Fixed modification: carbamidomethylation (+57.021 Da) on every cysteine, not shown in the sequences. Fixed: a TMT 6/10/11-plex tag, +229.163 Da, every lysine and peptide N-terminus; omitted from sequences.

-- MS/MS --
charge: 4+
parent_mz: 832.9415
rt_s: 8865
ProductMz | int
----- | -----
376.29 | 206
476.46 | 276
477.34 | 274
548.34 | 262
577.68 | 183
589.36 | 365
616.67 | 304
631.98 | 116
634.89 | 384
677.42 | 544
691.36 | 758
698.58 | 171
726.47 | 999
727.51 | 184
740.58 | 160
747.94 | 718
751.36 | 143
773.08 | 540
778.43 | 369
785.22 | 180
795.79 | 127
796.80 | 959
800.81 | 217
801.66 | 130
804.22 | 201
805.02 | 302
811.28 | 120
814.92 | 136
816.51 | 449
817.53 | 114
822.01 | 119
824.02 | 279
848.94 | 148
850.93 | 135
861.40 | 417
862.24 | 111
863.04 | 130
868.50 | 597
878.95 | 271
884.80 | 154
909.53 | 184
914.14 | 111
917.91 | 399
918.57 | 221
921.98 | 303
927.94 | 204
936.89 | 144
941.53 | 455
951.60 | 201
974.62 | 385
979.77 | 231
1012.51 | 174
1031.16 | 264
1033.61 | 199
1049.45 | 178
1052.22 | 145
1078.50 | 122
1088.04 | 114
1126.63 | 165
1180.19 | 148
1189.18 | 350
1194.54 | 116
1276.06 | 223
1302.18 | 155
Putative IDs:
1. FVIHPESN[Deamidated]NLIIIETDHNAYTEATK, probability 0.75
2. FVIHPESNN[Deamidated]LIIIETDHNAYTEATK, probability 0.20
Source protein: Splicing factor 3B subunit 3 (SF3B3, Q15393) | Location: 788-812
Fragment annotation (top candidate): 376.29 y1 | 477.34 y2 | 548.34 y3 | 589.36 b3 | 634.89 b9^2+ | 677.42 y4 | 691.36 b10^2+ | 726.47 b4 | 727.51 b4 iso1 | 740.58 y11^2+ | 747.94 b11^2+ | 773.08 b18^3+ | 778.43 y5 | 796.80 b19^3+ | 805.02 y12^2+ | 861.40 y13^2+ | 868.50 y21^3+ | 917.91 y14^2+ | 941.53 y6 | 974.62 y15^2+ | 1012.51 y7 | 1031.16 y16^2+ | 1033.61 b16^2+ | 1088.04 y17^2+ | 1126.63 y8 | 1189.18 y19^2+ | 1194.54 b19^2+ | 1276.06 b20^2+ | 1302.18 y21^2+

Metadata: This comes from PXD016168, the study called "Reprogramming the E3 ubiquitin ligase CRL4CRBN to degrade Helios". The biological material was derived from Homo sapiens. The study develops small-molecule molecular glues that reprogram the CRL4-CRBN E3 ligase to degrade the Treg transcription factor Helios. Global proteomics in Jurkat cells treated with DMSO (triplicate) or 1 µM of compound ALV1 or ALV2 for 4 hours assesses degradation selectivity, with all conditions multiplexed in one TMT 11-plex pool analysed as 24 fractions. The protein sample was treated with trypsin for digestion. Fragment spectra were generated by CID and measured on Orbitrap Fusion Lumos. Fragment masses are of low resolution, good to about 0.5 m/z.